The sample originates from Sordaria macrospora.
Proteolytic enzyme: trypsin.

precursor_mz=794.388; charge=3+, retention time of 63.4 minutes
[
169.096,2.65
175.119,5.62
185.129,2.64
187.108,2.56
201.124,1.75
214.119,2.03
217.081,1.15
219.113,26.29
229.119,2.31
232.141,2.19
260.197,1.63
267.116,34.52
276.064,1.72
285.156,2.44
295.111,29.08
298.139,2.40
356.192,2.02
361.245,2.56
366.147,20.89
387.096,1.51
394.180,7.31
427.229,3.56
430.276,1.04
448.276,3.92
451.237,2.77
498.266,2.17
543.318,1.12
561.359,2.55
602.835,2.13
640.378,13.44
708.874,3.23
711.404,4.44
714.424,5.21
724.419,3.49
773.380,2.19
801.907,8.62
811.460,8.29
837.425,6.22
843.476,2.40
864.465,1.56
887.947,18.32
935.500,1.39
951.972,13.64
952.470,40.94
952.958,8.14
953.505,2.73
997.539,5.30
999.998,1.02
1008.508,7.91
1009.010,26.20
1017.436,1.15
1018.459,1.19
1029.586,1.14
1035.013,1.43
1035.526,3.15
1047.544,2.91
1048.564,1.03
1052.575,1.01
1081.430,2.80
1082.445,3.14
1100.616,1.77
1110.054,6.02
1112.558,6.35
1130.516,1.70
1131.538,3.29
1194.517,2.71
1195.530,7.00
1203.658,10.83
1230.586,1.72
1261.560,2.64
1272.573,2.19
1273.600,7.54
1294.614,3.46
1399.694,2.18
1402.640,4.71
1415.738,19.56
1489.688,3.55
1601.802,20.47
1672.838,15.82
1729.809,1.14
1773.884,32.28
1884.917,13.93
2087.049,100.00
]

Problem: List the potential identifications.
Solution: YMAIETAGEPDRGFEGLNAALR
Estimated confidence: very strong, 99%

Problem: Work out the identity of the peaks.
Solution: 175.119 [y1+]; 185.129 [int(AI)]; 267.116 [a2+]; 295.111 [b2+]; 366.147 [b3+]; 430.276 [y4+]; 640.378 [y6-NH3+]; 714.424 [y7+]; 951.972 [y18++]; 999.998 [y19-NH3++]; 1008.508 [y19++]; 1203.658 [y11+]; 1415.738 [y13+]; 1601.802 [y15+]; 1672.838 [y16+]; 1773.884 [y17+]; 1884.917 [y18-H2O+]; 2087.049 [y20+]
Likely also present: AAAAAAAAAAAVAAGDSAVNGQAEQQQQAPPTIGR/4 at m/z 794.40, with 214.119 [b3+]; 232.141 [y2+]; 285.156 [b4+]; 356.192 [b5+]; 427.229 [b6+]; 498.266 [b7+]